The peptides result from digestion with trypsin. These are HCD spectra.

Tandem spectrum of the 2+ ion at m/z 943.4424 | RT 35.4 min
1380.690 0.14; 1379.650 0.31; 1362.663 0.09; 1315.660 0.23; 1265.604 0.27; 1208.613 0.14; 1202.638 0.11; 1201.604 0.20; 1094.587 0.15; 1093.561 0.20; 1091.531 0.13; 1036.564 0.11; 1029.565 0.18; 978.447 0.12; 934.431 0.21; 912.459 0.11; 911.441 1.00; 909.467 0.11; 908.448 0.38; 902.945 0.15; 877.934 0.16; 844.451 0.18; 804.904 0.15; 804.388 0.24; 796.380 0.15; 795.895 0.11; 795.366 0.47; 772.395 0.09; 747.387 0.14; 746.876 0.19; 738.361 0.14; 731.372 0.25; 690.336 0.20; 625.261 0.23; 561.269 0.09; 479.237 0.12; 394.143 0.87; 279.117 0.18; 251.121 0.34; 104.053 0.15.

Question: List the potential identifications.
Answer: MFDLNGDGKLGLSEM[Oxidation]SR, probability 99%

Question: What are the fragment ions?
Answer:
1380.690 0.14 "?"; 1379.650 0.31 "y13+"; 1362.663 0.09 "?"; 1315.660 0.23 "y13-CH4SO+"; 1265.604 0.27 "y12+"; 1208.613 0.14 "y11+"; 1202.638 0.11 "?"; 1201.604 0.20 "?"; 1094.587 0.15 "?"; 1093.561 0.20 "y10+"; 1091.531 0.13 "b10+"; 1036.564 0.11 "y9+"; 1029.565 0.18 "y10-CH4SO+"; 978.447 0.12 "b9+"; 934.431 0.21 "prec-H2O++"; 912.459 0.11 "?"; 911.441 1.00 "prec-CH4SO++"; 909.467 0.11 "?"; 908.448 0.38 "y8+"; 902.945 0.15 "?"; 877.934 0.16 "y16++"; 844.451 0.18 "y8-CH4SO+"; 804.904 0.15 "?"; 804.388 0.24 "y15++"; 796.380 0.15 "?"; 795.895 0.11 "?"; 795.366 0.47 "y7+"; 772.395 0.09 "y15-CH4SO++"; 747.387 0.14 "?"; 746.876 0.19 "y14++"; 738.361 0.14 "y14-NH3++"; 731.372 0.25 "y7-CH4SO+"; 690.336 0.20 "y13++"; 625.261 0.23 "y5+"; 561.269 0.09 "?"; 479.237 0.12 "?"; 394.143 0.87 "b3+"; 279.117 0.18 "b2+"; 251.121 0.34 "a2+"; 104.053 0.15 "M immonium".

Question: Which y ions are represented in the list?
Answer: y5, y7, y8, y9, y10, y11, y12, y13, y14, y15 and y16.

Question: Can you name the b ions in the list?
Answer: b2, b3, b9 and b10.